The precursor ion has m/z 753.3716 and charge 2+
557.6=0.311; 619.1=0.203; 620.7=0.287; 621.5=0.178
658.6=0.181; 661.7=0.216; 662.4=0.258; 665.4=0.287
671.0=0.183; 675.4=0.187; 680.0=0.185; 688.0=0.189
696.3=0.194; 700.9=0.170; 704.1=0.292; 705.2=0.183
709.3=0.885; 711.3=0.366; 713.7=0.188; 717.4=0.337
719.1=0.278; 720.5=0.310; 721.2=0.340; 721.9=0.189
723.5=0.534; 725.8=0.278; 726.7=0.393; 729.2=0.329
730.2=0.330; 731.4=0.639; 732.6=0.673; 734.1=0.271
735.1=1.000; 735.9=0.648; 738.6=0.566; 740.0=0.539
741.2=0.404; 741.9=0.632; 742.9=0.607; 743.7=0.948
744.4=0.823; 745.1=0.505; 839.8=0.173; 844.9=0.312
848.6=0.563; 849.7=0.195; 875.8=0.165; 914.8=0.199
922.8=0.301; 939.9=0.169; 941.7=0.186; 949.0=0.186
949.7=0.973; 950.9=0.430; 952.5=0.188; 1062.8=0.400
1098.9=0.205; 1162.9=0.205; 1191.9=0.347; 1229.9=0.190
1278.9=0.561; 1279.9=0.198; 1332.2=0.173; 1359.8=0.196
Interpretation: NLSEITTDEDLQK - 0.99
Mods: none; Molecular formula: C62H104N16O27; Mass error: +2.0 ppm; Share of listed intensity explained: 21%; Bond coverage: 6 of 12; Source protein: Polyadenylate-binding protein (SELMODRAFT_269256, D8SVF1); Residues: 198-210; Precursor neutral mass: 1504.729 Da; Stretches of unproven order: N1-L2, T7-Q12
Peaks accounted for: 848.6 [y7+], 949.7 [y8+], 1062.8 [y9+], 1191.9 [y10+], 1278.9 [y11+], 557.6 [b5+], 658.6 [b6+], 1359.8 [b12+], 744.4 [precursor-H2O++], 849.7 [y7+ isotope], 1279.9 [y11+ isotope]

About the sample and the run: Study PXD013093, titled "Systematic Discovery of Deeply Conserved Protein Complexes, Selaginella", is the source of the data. This sample is of Selaginella moellendorffii origin. The sample: run type: fraction series; material: green tissue; extract: native protein extract, size exclusion chromatography; fraction: SEC fraction 03. Digestion enzyme: trypsin. Note that the instrument was Orbitrap Fusion Lumos. Fragment tolerance: 0.5 m/z.